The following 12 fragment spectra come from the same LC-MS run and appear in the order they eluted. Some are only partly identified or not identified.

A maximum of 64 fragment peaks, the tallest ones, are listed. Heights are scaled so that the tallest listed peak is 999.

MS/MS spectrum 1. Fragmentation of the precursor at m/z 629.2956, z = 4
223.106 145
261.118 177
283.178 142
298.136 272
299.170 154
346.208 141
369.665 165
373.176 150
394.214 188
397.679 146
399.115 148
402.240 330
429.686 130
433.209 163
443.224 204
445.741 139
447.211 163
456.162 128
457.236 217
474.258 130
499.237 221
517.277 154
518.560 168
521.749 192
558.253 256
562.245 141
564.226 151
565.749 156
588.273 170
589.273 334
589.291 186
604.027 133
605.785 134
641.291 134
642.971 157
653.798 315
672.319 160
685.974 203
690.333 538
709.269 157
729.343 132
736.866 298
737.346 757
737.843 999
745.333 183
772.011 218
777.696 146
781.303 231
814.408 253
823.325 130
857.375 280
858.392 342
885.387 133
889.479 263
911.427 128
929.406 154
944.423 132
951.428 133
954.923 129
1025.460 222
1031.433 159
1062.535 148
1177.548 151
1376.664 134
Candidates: no confident match

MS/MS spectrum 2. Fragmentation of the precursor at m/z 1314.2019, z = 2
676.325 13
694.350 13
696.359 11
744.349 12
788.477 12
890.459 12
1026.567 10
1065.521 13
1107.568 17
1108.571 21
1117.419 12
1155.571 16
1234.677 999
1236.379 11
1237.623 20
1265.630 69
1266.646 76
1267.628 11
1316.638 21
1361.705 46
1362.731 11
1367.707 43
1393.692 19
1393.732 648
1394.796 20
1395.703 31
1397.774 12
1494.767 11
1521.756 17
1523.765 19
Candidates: unidentified

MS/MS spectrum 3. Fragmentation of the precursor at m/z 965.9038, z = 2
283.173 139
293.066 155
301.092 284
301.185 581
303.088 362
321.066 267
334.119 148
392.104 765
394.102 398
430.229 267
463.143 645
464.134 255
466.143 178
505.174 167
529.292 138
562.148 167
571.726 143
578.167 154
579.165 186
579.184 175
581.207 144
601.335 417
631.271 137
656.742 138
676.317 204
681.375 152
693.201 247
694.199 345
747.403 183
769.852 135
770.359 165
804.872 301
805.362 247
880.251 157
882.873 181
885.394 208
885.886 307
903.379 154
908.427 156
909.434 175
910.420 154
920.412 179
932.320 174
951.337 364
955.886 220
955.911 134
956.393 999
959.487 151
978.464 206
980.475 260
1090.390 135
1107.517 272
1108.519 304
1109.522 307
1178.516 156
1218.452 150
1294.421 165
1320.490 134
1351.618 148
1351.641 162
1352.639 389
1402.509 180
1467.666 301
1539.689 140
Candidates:
1. DC(cam)GMGFREGTC(cam)GAQTQR, 0.45
Fragment matches:
  1467.666 y13
  464.134 b4
Probably co-isolated: C(cam)C(cam)AADDKEAC(cam)FAVEGPK, charge 2, m/z 964.40; its peaks: y3 301.185, b2 321.066, b3 392.104, y4 430.229, b4 463.143, b5 578.167, b6 693.201, y7 747.403, y10 1107.517

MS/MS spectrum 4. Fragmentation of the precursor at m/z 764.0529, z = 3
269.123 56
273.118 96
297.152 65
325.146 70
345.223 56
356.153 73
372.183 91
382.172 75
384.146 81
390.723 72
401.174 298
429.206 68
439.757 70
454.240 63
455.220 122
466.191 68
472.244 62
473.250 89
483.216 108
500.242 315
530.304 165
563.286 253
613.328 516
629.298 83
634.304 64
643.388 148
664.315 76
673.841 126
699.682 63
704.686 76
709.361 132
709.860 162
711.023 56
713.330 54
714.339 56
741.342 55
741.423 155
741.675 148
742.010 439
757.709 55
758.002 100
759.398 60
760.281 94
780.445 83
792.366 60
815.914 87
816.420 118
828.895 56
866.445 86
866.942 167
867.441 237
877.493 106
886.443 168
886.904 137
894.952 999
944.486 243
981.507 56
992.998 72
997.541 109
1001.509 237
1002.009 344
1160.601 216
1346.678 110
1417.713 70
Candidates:
1. SANGQVGGLAPPEPADRPC(cam)AGLR, 0.35
Fragment matches:
  345.223 y3
  944.486 y8
  867.441 y17²⁺
  273.118 b3
  1346.678 b15
  1417.713 y13-H2O
  709.361 y13-H2O²⁺
  709.860 y13-H2O²⁺ 13C
Probably co-isolated: ASQNVGTNVAWYQQKPGQSPK, charge 3, m/z 763.38; its peaks: y6 613.328, y7 741.423, y9 997.541, y10 1160.601

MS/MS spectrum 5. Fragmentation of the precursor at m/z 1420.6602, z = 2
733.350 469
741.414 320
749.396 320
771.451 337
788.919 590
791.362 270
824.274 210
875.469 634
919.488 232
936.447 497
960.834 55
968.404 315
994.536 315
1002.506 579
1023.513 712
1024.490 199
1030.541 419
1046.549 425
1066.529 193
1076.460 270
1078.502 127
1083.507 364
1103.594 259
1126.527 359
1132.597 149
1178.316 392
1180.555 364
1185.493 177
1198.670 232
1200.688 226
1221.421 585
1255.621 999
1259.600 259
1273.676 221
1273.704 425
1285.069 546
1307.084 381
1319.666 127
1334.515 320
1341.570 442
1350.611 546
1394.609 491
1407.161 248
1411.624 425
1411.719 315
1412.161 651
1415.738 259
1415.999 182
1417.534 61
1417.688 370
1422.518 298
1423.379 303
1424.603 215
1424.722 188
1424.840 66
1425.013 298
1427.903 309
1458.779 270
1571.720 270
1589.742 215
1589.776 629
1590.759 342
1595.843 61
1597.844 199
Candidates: no reliable match

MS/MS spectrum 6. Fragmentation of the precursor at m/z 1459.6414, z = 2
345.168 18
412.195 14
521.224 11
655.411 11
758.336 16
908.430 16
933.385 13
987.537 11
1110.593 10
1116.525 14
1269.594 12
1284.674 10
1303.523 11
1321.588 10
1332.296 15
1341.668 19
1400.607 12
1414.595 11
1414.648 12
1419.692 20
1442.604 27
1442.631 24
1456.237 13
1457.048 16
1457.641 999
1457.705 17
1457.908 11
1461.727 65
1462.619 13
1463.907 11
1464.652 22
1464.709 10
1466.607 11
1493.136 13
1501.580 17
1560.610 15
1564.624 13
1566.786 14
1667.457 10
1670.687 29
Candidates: none found

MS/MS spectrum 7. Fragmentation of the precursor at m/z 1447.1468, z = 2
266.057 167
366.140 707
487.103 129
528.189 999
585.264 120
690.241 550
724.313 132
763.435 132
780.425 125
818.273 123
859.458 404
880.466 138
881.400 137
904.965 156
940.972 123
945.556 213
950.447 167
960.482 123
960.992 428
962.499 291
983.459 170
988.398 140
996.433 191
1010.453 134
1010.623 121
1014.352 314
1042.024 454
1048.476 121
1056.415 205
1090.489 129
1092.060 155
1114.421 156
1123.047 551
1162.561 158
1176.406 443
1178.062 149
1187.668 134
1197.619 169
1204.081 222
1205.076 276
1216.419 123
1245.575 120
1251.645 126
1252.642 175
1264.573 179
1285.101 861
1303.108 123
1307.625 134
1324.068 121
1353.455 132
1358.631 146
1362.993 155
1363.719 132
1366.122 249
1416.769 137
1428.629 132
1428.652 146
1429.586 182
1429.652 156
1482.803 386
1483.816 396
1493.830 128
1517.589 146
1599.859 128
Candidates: unidentified

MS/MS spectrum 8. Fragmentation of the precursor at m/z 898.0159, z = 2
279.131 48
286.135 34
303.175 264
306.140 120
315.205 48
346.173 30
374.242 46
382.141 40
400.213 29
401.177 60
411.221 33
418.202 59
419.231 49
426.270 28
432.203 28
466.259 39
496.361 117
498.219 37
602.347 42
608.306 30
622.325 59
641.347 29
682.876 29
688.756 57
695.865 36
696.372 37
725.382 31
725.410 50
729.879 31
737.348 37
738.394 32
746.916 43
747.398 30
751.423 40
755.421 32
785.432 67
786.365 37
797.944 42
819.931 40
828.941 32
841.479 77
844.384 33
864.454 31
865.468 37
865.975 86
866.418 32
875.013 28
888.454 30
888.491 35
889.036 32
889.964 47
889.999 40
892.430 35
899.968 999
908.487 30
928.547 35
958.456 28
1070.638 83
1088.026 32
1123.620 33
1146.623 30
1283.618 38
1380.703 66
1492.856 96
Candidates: unassigned

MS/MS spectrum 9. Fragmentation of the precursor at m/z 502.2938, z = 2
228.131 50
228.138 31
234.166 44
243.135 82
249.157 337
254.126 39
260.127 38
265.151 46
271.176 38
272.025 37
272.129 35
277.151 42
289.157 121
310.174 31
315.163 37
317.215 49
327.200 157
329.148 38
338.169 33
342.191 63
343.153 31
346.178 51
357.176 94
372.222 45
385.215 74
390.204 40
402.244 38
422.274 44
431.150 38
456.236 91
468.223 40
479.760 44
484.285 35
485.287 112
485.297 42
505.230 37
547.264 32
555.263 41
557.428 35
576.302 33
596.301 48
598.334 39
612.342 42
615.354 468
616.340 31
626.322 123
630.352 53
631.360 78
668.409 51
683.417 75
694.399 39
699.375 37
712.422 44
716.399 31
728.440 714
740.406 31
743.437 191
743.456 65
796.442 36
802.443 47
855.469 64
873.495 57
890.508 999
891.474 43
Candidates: unassigned

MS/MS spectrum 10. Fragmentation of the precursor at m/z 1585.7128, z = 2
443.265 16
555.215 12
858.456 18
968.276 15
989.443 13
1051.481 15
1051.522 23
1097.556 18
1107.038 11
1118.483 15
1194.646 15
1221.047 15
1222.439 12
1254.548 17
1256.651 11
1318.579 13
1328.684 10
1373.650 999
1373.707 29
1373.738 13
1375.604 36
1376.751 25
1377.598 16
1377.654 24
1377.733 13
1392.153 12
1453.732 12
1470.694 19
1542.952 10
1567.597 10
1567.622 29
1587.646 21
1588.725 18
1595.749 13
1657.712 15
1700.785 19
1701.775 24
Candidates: not identified

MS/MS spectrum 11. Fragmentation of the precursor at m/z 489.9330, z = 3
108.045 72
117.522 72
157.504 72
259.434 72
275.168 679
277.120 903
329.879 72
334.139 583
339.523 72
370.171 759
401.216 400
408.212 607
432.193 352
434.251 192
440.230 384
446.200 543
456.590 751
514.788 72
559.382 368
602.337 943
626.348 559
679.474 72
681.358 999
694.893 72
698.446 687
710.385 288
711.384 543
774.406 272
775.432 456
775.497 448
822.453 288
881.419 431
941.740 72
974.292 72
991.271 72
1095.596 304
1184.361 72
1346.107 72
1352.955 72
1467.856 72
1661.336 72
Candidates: no reliable match

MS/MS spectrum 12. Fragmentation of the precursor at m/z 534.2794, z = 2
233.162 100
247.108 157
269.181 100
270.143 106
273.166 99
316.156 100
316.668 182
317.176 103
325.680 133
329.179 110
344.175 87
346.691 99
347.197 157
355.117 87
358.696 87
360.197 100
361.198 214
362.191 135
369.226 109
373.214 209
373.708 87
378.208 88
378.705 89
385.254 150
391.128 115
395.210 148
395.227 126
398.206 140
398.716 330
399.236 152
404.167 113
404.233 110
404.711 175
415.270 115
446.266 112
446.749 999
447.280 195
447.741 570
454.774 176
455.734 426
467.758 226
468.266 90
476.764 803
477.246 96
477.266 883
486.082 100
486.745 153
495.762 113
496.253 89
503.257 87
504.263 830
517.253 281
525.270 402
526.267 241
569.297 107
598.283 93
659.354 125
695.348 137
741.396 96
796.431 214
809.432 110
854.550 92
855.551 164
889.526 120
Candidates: no peptide assigned

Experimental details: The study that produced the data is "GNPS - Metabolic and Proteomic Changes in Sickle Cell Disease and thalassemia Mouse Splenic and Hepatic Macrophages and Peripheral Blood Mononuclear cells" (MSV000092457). The origin of the sample is Mus musculus. Sample conditions: material: spleen macrophages; health: beta-thalassemia; genotype: Hbbth3/+ (heterozygous beta1/beta2 globin deletion). Peptides were produced with trypsin as the protease. The spectra were recorded on timsTOF Pro 2.